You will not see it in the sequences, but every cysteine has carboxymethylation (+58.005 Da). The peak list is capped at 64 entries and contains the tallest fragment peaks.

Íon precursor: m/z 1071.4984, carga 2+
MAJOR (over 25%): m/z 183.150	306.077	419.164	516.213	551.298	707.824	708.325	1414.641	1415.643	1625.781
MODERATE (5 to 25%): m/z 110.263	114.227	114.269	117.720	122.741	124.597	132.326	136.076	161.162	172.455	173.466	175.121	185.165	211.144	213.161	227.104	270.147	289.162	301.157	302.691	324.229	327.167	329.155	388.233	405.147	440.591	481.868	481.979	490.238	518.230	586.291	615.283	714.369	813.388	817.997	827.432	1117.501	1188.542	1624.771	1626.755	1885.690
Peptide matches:
#1 IVSGCPLPEACELYYVNR: almost certain
Modified residues: only the fixed ones
Chemical formula: C94H144N22O31S2
Matched intensity: 65%
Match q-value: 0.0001
Protein: RNA cytidine acetyltransferase (NAT10, Q9H0A0)
Precursor neutral mass: 2140.982 Da
Assigned peaks: 136.076 -> Y immonium | 175.121 -> y1 | 185.165 -> a2 | 213.161 -> b2 | 289.162 -> y2 | 306.077 -> SGC internal | 388.233 -> y3 | 405.147 -> VSGC internal | 490.238 -> a5 | 518.230 -> b5 | 551.298 -> y4 | 615.283 -> b6 | 707.824 -> y11++ | 708.325 -> y11++ 13C | 714.369 -> y5 | 827.432 -> y6 | 1117.501 -> y8 | 1188.542 -> y9 | 1414.641 -> y11 | 1415.643 -> y11 13C | 1624.771 -> y13 | 1625.781 -> y13 13C

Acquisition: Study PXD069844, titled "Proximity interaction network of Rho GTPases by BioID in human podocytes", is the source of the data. The biological material was derived from Homo sapiens. Sample details: material: immortalized podocytes, streptavidin pulldown; treatment: BioID bait Cdc42; genotype: wild type. Protease: trypsin. Data acquired on Orbitrap Fusion.